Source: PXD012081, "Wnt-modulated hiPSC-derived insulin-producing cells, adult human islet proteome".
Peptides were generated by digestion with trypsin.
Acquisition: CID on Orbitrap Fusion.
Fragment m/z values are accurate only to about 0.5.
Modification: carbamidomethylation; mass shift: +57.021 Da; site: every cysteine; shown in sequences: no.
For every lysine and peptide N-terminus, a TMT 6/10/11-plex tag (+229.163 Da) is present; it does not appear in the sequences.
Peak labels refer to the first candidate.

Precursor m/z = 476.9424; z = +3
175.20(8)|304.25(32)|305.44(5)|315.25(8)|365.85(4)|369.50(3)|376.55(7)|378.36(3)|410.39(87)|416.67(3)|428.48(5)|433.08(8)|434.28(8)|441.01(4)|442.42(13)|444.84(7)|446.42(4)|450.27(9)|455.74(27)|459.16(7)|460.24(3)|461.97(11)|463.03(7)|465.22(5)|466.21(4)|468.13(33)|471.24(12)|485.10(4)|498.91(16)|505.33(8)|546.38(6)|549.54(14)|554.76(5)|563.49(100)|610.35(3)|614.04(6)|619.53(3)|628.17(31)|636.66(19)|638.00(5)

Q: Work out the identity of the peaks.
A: y1+ = 175.20; y2+ = 304.25; y4+ = 546.38; b4++ = 378.36; b5++ = 442.42; b6++ = 498.91; b7++ = 563.49; b8++ = 628.17; p-H2O+++ = 471.24

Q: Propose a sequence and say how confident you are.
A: {"RLQQQLEER": "99%"}